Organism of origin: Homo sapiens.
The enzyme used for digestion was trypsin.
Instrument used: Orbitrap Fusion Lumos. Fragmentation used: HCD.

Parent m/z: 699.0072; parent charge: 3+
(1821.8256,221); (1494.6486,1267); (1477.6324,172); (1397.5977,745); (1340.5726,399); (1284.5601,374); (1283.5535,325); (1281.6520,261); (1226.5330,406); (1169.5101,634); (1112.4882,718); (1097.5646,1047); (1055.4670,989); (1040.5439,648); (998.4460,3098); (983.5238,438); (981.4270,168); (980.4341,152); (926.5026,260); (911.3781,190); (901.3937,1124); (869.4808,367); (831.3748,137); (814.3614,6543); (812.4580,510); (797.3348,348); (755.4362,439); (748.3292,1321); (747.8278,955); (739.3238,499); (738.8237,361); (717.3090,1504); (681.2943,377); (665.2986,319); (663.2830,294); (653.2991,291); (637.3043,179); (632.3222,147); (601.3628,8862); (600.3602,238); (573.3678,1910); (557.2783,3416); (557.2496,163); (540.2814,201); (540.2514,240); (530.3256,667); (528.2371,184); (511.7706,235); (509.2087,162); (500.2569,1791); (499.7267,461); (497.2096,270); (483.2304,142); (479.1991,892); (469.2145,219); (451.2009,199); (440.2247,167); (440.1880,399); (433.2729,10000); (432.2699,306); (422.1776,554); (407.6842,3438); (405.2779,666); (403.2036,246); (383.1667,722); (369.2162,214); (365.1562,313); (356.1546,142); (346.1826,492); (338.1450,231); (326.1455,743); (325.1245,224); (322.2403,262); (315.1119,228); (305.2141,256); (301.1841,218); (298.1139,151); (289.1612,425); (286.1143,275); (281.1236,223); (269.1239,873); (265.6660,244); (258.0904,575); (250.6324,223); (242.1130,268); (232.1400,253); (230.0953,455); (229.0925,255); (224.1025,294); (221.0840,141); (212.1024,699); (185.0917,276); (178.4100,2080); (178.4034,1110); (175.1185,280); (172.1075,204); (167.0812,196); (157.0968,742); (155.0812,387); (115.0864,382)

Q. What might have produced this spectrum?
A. [TMTpro]-QPAPGGGGGGGPSPC[Carbamidomethyl]GPGGGGR
Chance of being right: 99%

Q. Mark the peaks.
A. {"internal PG": 155.0812, "internal PS-CO": 157.0968, "internal PS-H2O": 167.0812, "y1": 175.1185, "internal PS": 185.0917, "internal PGG": 212.1024, "internal GPS-H2O": 224.1025, "internal GGGG": 229.0925, "internal PC[Carbamidomethyl]-CO": 230.0953, "y2": 232.1400, "internal GPS": 242.1130, "y6++": 250.6324, "internal PC[Carbamidomethyl]": 258.0904, "internal PGGG": 269.1239, "y3": 289.1612, "tag ion": 305.2141, "internal PC[Carbamidomethyl]G": 315.1119, "internal PGGGG": 326.1455, "y4": 346.1826, "internal PGGGGG": 383.1667, "y5": 403.2036, "a1": 405.2779, "y9++": 407.6842, "b1": 433.2729, "y10++": 451.2009, "y6-NH3": 483.2304, "y11++": 499.7267, "y6": 500.2569, "y12++": 528.2371, "b2": 530.3256, "y7-NH3": 540.2514, "y7": 557.2783, "a3": 573.3678, "b3": 601.3628, "y8": 717.3090, "y19-H2O++": 738.8237, "y19-H2O++ iso1": 739.3238, "y19++": 747.8278, "y19++ iso1": 748.3292, "b5": 755.4362, "y9-NH3": 797.3348, "b6": 812.4580, "y9": 814.3614, "b7": 869.4808, "y10": 901.3937, "b8": 926.5026, "y11-H2O": 980.4341, "y11-NH3": 981.4270, "b9": 983.5238, "y11": 998.4460, "b10": 1040.5439, "y12": 1055.4670, "b11": 1097.5646, "y13": 1112.4882, "y14": 1169.5101, "y15": 1226.5330, "b13": 1281.6520, "y16": 1283.5535, "y16 iso1": 1284.5601, "y17": 1340.5726, "y18": 1397.5977, "y19-NH3": 1477.6324, "y19": 1494.6486}

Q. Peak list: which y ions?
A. y1, y2, y3, y4, y5, y6, y7, y8, y9, y10, y11, y12, y13, y14, y15, y16, y17, y18 and y19.